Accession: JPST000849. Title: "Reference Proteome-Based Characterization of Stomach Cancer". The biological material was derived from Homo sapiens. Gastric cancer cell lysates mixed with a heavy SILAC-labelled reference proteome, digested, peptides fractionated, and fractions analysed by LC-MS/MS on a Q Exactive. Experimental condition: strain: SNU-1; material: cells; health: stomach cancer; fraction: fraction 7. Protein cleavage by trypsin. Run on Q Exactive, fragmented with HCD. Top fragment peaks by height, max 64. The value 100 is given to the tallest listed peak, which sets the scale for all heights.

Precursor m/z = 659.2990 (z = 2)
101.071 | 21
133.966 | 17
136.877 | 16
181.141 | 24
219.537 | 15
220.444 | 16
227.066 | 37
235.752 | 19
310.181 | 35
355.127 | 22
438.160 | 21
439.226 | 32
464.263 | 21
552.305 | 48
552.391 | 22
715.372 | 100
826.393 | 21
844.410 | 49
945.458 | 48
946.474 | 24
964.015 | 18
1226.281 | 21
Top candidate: EDQTEYLEER[Label:13C(6)] - secure, 99%
PTMs: a heavy SILAC label on R10 | Calculated monoisotopic mass: 1316.5828 Da | Bonds covered: 7 of 9 | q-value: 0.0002 | Precursor neutral mass: 1316.583 Da | Stretches of unproven order: E1-Q3
What each peak is: y_1 +R[Label:13C(6)] 181.141, y_2 +E 310.181, y_3 +E 439.226, y_4 +L 552.305, y_5 +Y 715.372, y_6 +E 844.410, y_7 +T 945.458, y_6-18 826.393, b_2-18 227.066, b_3-18 355.127, imm(Q) 101.071